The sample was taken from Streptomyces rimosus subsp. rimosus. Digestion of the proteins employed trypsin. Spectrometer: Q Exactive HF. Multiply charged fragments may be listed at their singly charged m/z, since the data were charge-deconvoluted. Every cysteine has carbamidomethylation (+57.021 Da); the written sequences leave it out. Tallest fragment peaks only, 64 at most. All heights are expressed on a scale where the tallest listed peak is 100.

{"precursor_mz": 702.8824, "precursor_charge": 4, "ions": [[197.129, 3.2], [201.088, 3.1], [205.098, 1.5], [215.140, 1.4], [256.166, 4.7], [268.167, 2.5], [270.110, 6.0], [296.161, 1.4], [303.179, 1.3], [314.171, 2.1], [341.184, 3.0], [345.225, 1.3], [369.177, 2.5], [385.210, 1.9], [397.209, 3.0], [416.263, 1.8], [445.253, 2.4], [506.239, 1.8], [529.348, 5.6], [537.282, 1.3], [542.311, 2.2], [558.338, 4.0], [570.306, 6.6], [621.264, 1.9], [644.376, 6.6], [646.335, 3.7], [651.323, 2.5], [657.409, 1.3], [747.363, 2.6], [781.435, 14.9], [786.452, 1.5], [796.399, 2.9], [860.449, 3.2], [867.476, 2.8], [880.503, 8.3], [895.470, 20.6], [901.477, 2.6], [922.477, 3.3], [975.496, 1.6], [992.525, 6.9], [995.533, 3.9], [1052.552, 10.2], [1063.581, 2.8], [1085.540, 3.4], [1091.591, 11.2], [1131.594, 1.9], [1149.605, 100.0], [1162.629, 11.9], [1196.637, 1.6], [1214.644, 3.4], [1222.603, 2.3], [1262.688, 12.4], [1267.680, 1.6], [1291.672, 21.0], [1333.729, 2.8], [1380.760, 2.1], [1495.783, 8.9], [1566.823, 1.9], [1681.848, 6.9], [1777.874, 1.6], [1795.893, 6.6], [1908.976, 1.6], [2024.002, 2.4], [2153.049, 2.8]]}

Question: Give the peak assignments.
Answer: y3 +GLR (345.225); y4 +A (416.263); y5 +L (529.348); y6 +D (644.376); y7 +H (781.435); y8 +V (880.503); y9 +D (995.533); y10 +G (1052.552); y11 +P (1149.605); y12 +L (1262.688); y13 +A (1333.729); b5 (570.306); b7 +PE (796.399); b8 +V (895.470); b9 +P (992.525); b10 +V (1091.591); b11 +A (1162.629); b12 +E (1291.672); b12^2 (646.335); y11-H2O (1131.594); a5 (542.311); a8 (867.476); internal-VP (197.129); internal-AE (201.088); internal-IAA (256.166); internal-PVA (268.167); internal-PGD (270.110); internal-AEI-H2O (296.161); internal-AEI (314.171); internal-PGDV (369.177); internal-AEIA (385.210); internal-PVAE (397.209); internal-PGDVH (506.239); internal-PGDVHD (621.264)

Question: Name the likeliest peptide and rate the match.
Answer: FTALHPEVPVAEIAALPGDVHDLAGLR (99%)

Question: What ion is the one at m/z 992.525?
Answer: m/z 992.525 is b9: the first 9 residues (FTALHPEVP), charge 1+.

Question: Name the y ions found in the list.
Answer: y3, y4, y5, y6, y7, y8, y9, y10, y11, y12 and y13.

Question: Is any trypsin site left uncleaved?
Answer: No, none.

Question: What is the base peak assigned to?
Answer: m/z 1149.605 is assigned as y11, that is, the last 11 residues (PGDVHDLAGLR), charge 1+.